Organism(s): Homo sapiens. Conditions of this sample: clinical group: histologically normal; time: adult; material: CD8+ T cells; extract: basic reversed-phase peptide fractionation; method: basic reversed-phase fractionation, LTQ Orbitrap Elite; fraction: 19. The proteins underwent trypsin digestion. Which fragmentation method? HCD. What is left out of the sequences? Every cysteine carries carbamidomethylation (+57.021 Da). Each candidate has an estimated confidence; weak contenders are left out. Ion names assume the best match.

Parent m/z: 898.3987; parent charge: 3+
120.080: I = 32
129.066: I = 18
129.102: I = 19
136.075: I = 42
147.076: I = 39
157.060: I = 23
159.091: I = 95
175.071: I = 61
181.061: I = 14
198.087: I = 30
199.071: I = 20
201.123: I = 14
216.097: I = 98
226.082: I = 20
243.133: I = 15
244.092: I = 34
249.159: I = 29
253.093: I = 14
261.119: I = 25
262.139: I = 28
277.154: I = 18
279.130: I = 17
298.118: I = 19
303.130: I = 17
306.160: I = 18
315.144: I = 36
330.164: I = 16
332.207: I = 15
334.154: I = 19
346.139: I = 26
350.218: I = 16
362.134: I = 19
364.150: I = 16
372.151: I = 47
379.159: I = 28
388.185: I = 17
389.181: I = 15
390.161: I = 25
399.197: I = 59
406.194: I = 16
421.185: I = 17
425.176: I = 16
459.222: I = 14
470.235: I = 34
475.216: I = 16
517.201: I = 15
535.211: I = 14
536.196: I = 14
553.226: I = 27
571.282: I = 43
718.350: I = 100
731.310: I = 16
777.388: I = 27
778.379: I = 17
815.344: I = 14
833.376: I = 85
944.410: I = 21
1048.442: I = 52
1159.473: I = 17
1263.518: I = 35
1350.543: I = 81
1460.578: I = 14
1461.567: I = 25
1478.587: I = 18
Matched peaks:
120.08 immonium F
129.10 y1-H2O
136.08 immonium Y
147.08 a2
157.06 b2-H2O
159.09 immonium W
175.07 b2
198.09 int(SQ-H2O)
216.10 int(SQ)
243.13 int(IE)
244.09 b3-H2O
249.16 int(YI-CO)
253.09 int(HD)
262.14 y2
277.15 int(YI)
303.13 int(SSQ)
306.16 int(FW-CO)
315.14 int(WQ)
330.16 int(IES)
334.15 int(FW)
346.14 int(ESF-H2O)
364.15 int(ESF)
372.15 b4-H2O
379.16 int(SQY)
388.19 int(YIE-H2O)
390.16 b4
399.20 y3
406.19 int(YIE)
421.19 int(SFW)
425.18 int(TAHD)
470.24 y4
535.21 b5-H2O
536.20 b5-NH3
553.23 b5
571.28 y5
718.35 y6
731.31 y13-NH3++
833.38 y7
944.41 y8-NH3
Leading candidate: SSSQYIESFWQSSQSQN[Deamidated]FTAHDK (confidence 90%)
PTMs: deamidation on N17
Elemental formula: C117H165N31O43
Monoisotopic mass: 2692.1678 Da
Precursor error: +2.4 ppm
Explained intensity: 70%
Bonds covered: 9 of 22
Protein match: Torsin-1A-interacting protein 1 (TOR1AIP1, Q5JTV8)
Order not fixed by the main ion series: S3-Q4, I6-Q16, D22-K23